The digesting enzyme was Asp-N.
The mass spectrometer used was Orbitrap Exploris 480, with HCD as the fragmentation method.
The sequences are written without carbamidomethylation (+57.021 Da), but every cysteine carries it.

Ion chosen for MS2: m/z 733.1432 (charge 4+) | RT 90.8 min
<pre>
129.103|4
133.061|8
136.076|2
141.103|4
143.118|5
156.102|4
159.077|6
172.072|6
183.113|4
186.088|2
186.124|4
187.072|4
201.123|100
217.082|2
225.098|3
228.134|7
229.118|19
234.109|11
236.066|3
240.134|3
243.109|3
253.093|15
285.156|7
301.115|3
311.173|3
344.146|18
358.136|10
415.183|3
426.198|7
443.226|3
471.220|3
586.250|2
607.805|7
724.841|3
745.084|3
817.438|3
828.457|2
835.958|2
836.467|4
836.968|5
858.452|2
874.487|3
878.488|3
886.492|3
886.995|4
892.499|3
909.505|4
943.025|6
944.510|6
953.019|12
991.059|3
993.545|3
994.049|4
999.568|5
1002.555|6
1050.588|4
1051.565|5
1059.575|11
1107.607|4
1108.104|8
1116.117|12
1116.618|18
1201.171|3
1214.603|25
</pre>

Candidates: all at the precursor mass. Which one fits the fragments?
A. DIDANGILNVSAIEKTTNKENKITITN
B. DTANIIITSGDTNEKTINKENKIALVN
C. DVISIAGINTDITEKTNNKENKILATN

Answer: A

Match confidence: almost certain
Fragment matches:
- 133.061: y1
- 234.109: y2
- 817.438: y14(2+)
- 909.505: y16(2+)
- 953.019: y17(2+)
- 1002.555: y18(2+)
- 1059.575: y19(2+)
- 1116.117: y20(2+)
- 1201.171: y22(2+)
- 229.118: b2
- 344.146: b3
- 415.183: b4
- 586.250: b6
- 217.082: y2-NH3
- 944.510: y17-NH3(2+)
- 993.545: y18-H2O(2+)
- 994.049: y18-NH3(2+)
- 1107.607: y20-NH3(2+)
- 201.123: a2
- 159.077: internal SA
- 172.072: internal NG
- 186.088: internal AN
- 187.072: internal DA
- 228.134: internal LN
- 243.109: internal ANG
- 285.156: internal NGI
- 301.115: internal DAN
- 358.136: internal DANG
- 1108.104: y20-NH3(2+) 13C
- 1116.618: y20(2+) 13C